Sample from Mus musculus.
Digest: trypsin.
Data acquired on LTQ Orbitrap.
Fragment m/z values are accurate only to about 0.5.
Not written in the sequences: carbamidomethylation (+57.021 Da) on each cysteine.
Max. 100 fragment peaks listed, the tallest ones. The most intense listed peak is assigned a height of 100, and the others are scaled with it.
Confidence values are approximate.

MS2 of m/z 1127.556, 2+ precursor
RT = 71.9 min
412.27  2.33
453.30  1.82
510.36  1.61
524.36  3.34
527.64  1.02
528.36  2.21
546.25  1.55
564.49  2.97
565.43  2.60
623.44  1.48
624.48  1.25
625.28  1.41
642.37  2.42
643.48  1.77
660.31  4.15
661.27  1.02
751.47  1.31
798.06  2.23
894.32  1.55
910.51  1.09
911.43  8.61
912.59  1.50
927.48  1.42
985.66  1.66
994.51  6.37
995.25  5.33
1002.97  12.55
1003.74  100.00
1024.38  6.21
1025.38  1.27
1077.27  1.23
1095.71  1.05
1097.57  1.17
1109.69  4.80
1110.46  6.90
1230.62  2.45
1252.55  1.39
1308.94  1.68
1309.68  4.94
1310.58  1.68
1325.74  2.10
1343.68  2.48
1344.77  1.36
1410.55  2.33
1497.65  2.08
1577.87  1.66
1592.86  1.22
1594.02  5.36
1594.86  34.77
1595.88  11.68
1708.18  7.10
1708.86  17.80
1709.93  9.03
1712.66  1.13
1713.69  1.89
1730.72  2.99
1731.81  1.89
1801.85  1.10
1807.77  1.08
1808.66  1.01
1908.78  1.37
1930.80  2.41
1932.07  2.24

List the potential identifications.
TFPTVNPSTGEVICQVAEGNK(+6) (confident, 99%)

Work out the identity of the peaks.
{"524.36": "y5", "528.36": "b5-H2O", "642.37": "b6-H2O", "660.31": "b6", "661.27": "b6 isotope", "798.06": "y15++", "911.43": "y8", "912.59": "y8 isotope", "1003.74": "y19++", "1024.38": "y9", "1025.38": "y9 isotope", "1230.62": "b12", "1309.68": "y12", "1310.58": "y12 isotope", "1325.74": "b13-H2O", "1343.68": "b13", "1344.77": "b13 isotope", "1410.55": "y13", "1497.65": "y14", "1594.86": "y15", "1595.88": "y15 isotope", "1708.86": "y16", "1709.93": "y16 isotope", "1730.72": "b16", "1731.81": "b16 isotope", "1930.80": "b18"}

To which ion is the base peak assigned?
m/z 1003.74 is assigned as y19++, that is, the last 19 residues (PTVNPSTGEVICQVAEGNK), charge 2+.

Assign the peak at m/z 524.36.
Identity of m/z 524.36: y5 - the last 5 residues (AEGNK), charge 1+.

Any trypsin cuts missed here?
None were missed.

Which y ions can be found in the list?
y5, y8, y9, y12, y13, y14, y15, y16 and y19.